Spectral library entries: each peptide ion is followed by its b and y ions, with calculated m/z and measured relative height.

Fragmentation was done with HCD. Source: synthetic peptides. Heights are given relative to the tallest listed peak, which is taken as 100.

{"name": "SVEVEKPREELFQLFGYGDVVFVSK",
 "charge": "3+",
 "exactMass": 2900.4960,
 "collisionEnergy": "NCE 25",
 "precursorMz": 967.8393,
 "MZ": [147.113, 187.108, 234.145, 316.150, 333.213, 415.219, 480.282, 544.261, 579.350, 786.407, 842.949, 850.467, 916.483, 1070.552, 1112.550, 1217.620, 1330.704],
 "height": [28, 24, 62, 59, 19, 42, 37, 27, 44, 77, 88, 51, 64, 100, 45, 71, 26],
 "ion": ["y1", "b2", "y2", "b3", "y3", "b4", "y4", "b5", "y5", "b13++", "b14++", "y8", "b15++", "y10", "b19++", "y11", "y12"]}

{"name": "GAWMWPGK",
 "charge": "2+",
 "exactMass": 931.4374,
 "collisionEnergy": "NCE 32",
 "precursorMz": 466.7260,
 "MZ": [129.066, 147.113, 204.134, 244.137, 301.187, 309.657, 315.145, 402.697, 438.215, 446.186, 487.266, 618.307, 632.265, 729.318, 804.386],
 "height": [8, 6, 10, 1, 100, 1, 15, 3, 1, 1, 27, 15, 1, 1, 7],
 "ion": ["b2", "y1", "y2", "y4++", "y3", "y5++", "b3", "y6++", "y7++", "b4", "y4", "y5", "b5", "b6", "y6"]}

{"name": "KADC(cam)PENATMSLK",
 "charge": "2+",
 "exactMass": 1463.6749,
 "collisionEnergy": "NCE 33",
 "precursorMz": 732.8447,
 "MZ": [147.113, 200.139, 260.197, 315.166, 347.229, 351.150, 408.171, 443.690, 475.197, 478.269, 494.214, 495.750, 575.765, 579.317, 603.250, 650.354, 701.292, 764.397, 815.335, 886.372, 893.440, 987.420, 990.492, 1118.460, 1150.523, 1205.493, 1265.550, 1318.577, 1336.587],
 "height": [60, 18, 31, 41, 41, 2, 4, 12, 28, 23, 15, 9, 6, 24, 6, 18, 11, 19, 9, 25, 10, 28, 100, 13, 39, 23, 41, 16, 42],
 "ion": ["y1", "b2", "y2", "b3", "y3", "b6++", "b7++", "b8++", "b4", "y4", "b9++", "y9++", "y10++", "y5", "b11++", "y6", "b6", "y7", "b7", "b8", "y8", "b9", "y9", "b10", "y10", "b11", "y11", "b12", "y12"]}

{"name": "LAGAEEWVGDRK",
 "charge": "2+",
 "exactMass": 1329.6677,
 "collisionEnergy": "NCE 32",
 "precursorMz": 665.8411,
 "MZ": [147.113, 185.128, 242.150, 303.214, 313.187, 380.709, 418.241, 442.230, 445.230, 475.262, 509.751, 545.270, 571.272, 573.781, 574.331, 609.299, 757.352, 760.410, 856.420, 889.453, 1018.495, 1028.468, 1089.532, 1146.554, 1184.569, 1217.591],
 "height": [5, 49, 66, 50, 14, 4, 7, 8, 6, 98, 12, 12, 6, 62, 68, 61, 6, 100, 3, 79, 79, 2, 20, 89, 2, 25],
 "ion": ["y1", "b2", "b3", "y2", "b4", "y6++", "y3", "b5", "y7++", "y4", "y8++", "y9++", "b6", "y10++", "y5", "y11++", "b7", "y6", "b8", "y7", "y8", "b10", "y9", "y10", "b11", "y11"]}

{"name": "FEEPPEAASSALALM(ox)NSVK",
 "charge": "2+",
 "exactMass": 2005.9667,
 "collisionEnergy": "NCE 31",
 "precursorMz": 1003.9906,
 "MZ": [147.113, 246.181, 277.118, 333.213, 406.161, 447.256, 503.214, 594.292, 707.376, 752.887, 778.413, 800.346, 801.414, 871.383, 891.497, 962.534, 1049.566, 1136.598, 1207.635, 1278.672, 1300.606, 1407.715, 1504.768, 1601.820],
 "height": [4, 2, 19, 3, 5, 4, 2, 6, 7, 6, 10, 6, 100, 4, 6, 4, 5, 12, 11, 7, 1, 2, 10, 3],
 "ion": ["y1", "y2", "b2", "y3", "b3", "y4", "b4", "y5", "y6", "y15++", "y7", "b7", "y16++", "b8", "y8", "y9", "y10", "y11", "y12", "y13", "b13", "y14", "y15", "y16"]}

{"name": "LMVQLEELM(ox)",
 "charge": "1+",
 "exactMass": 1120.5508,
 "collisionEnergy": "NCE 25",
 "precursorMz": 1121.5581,
 "MZ": [166.053, 245.132, 279.137, 344.200, 408.180, 472.259, 537.222, 585.343, 650.307, 714.385, 778.365, 843.428, 877.434, 956.512],
 "height": [9, 11, 14, 9, 7, 38, 13, 40, 30, 58, 25, 100, 15, 65],
 "ion": ["y1", "b2", "y2", "b3", "y3", "b4", "y4", "b5", "y5", "b6", "y6", "b7", "y7", "b8"]}

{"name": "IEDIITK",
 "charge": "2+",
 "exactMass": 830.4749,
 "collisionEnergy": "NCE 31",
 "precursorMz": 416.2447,
 "MZ": [147.113, 243.134, 248.160, 358.161, 361.245, 471.245, 474.329, 589.356, 718.398],
 "height": [28, 26, 95, 64, 38, 10, 23, 57, 100],
 "ion": ["y1", "b2", "y2", "b3", "y3", "b4", "y4", "y5", "y6"]}

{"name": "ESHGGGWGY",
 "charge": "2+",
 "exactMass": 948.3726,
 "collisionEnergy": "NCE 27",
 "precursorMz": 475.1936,
 "MZ": [182.081, 217.082, 239.103, 354.141, 356.146, 384.657, 411.162, 425.182, 468.184, 525.205, 596.246, 711.284, 768.306, 820.337],
 "height": [100, 1, 77, 6, 1, 5, 4, 2, 4, 19, 1, 37, 66, 1],
 "ion": ["y1", "b2", "y2", "b3", "b7++", "b8++", "b4", "y3", "b5", "b6", "y6", "b7", "b8", "y8"]}

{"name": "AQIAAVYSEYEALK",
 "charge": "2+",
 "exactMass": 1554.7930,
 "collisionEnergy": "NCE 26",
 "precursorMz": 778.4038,
 "MZ": [147.113, 200.103, 260.197, 313.187, 331.234, 384.224, 455.261, 460.277, 551.277, 554.330, 622.314, 623.340, 678.856, 717.393, 742.885, 752.383, 804.425, 839.415, 1002.478, 1096.531, 1101.546, 1172.583, 1243.620, 1296.611, 1356.705],
 "height": [5, 100, 3, 45, 6, 21, 21, 4, 1, 15, 1, 7, 3, 3, 1, 7, 1, 25, 66, 1, 39, 44, 50, 1, 25],
 "ion": ["y1", "b2", "y2", "b3", "y3", "b4", "b5", "y4", "y9++", "b6", "y11++", "y5", "y12++", "b7", "y13++", "y6", "b8", "y7", "y8", "b10", "y9", "y10", "y11", "b12", "y12"]}

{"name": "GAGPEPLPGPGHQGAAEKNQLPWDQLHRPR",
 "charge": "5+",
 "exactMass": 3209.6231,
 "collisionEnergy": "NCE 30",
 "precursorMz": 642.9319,
 "MZ": [129.066, 175.119, 186.087, 272.172, 283.140, 402.216, 403.741, 412.183, 428.273, 461.254, 509.235, 520.611, 534.267, 554.294, 563.310, 589.292, 602.820, 606.324, 622.320, 630.003, 653.682, 659.362, 672.689, 715.375, 723.392, 761.061, 776.394, 780.069, 780.413, 806.474, 812.419, 826.413, 831.427, 844.461, 863.778, 883.434, 901.472, 908.982, 933.823, 944.500, 1008.530, 1072.559, 1169.599],
 "height": [14, 2, 10, 4, 4, 5, 27, 13, 1, 2, 2, 1, 1, 4, 4, 2, 100, 29, 6, 2, 2, 17, 8, 8, 9, 5, 1, 3, 21, 1, 14, 2, 13, 3, 100, 1, 3, 1, 5, 2, 6, 2, 1],
 "ion": ["b2", "y1", "b3", "y2", "b4", "y9+++", "y6++", "b5", "y3", "y7++", "b6", "y12+++", "b12++", "y8++", "y13+++", "b19+++", "y9++", "y14+++", "b7", "y15+++", "y16+++", "y10++", "y17+++", "y18+++", "y11++", "y19+++", "b9", "y20+++", "y12++", "y6", "y21+++", "b18++", "y22+++", "y13++", "y23+++", "b19++", "y24+++", "y14++", "y25+++", "y15++", "y17++", "y18++", "y20++"]}

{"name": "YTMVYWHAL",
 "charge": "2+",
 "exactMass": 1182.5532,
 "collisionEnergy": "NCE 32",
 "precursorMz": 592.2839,
 "MZ": [265.118, 340.198, 526.277, 689.341, 788.409, 919.449],
 "height": [77, 100, 42, 79, 42, 44],
 "ion": ["b2", "y3", "y4", "y5", "y6", "y7"]}

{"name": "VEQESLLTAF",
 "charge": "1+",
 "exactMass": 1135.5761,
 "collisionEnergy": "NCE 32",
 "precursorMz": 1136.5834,
 "MZ": [166.086, 229.118, 237.123, 338.171, 357.177, 486.219, 573.251, 686.336, 799.420, 900.467],
 "height": [6, 63, 12, 6, 100, 53, 44, 51, 10, 6],
 "ion": ["y1", "b2", "y2", "y3", "b3", "b4", "b5", "b6", "b7", "b8"]}

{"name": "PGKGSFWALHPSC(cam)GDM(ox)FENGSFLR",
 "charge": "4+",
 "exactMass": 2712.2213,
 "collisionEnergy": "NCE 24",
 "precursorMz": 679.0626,
 "MZ": [155.081, 175.119, 283.176, 288.203, 347.188, 380.692, 411.709, 416.211, 435.271, 472.753, 485.243, 522.303, 533.245, 541.283, 558.761, 574.298, 579.325, 582.257, 616.274, 631.280, 633.325, 674.294, 693.368, 712.309, 713.340, 731.316, 741.851, 760.378, 799.364, 822.410, 831.415, 872.882, 946.416, 969.479, 1010.938, 1081.558],
 "height": [2, 10, 4, 7, 9, 2, 4, 1, 11, 3, 8, 14, 28, 14, 4, 1, 50, 72, 12, 7, 5, 17, 100, 4, 5, 10, 5, 3, 56, 29, 2, 79, 24, 11, 8, 2],
 "ion": ["b2", "y1", "b3", "y2", "y6++", "b7++", "y7++", "b8++", "y3", "b9++", "y8++", "y4", "b15+++", "b10++", "y9++", "b6", "y5", "b16+++", "y10++", "b17+++", "b12++", "b18+++", "y6", "b19+++", "b13++", "b20+++", "b14++", "b7", "b15++", "y7", "b8", "b16++", "b17++", "y8", "b18++", "b10"]}